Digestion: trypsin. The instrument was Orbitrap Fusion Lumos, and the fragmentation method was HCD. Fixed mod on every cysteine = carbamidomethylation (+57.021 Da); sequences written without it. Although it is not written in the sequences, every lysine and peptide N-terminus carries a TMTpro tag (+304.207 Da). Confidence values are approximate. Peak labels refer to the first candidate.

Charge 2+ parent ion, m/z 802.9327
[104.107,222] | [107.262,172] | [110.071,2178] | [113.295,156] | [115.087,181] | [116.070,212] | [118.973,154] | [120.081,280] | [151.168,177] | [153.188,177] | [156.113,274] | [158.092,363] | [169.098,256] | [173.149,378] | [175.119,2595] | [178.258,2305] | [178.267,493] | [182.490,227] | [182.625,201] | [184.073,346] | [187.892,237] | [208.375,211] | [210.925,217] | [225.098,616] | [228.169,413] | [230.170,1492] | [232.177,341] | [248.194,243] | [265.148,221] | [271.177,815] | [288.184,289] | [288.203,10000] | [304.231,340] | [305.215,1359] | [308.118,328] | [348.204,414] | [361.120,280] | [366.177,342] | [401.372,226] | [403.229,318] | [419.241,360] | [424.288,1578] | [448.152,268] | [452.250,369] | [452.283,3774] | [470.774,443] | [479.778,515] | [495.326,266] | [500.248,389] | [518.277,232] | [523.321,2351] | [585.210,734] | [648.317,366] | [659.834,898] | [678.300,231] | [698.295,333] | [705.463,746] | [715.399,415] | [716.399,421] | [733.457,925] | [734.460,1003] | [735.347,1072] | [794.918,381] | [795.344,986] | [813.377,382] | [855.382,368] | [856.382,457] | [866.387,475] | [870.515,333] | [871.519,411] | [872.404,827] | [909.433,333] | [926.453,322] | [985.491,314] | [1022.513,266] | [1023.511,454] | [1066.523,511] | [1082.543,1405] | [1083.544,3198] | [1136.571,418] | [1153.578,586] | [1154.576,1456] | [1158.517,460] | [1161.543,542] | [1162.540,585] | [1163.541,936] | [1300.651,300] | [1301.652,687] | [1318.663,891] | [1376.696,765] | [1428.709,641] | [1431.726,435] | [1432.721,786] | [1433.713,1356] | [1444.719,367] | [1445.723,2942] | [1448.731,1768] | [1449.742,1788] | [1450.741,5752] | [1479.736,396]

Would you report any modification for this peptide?
None to report.

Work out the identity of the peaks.
175.119,y1 +R
288.203,y2 +L
403.229,y3 +D
648.317,y5 +MN
735.347,y6 +S
872.404,y7 +H
985.491,y8 +L
1082.543,y9 +P
1153.578,y10 +A
452.283,b1 +F
523.321,b2 +A
733.457,b4 +PL
870.515,b5 +H
158.092,y1-NH3
271.177,y2-NH3
500.248,y4-NH3
855.382,y7-NH3
424.288,a1
495.326,a2
705.463,a4
348.204,internal-PLH
361.120,internal-MND
419.241,internal-APLH
448.152,internal-SMND
110.071,H immonium
120.081,F immonium
305.215,cleaved tag

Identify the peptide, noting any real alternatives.
FAPLHSMNDLR
Certainty: 99%
Next best: none

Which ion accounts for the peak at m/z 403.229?
The annotation at m/z 403.229 is y3, which stands for the last 3 residues (DLR), charge 1+.

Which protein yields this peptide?
Ubiquinone biosynthesis O-methyltransferase, mitochondrial (Coq3, Q8BMS4), residues 115 to 125.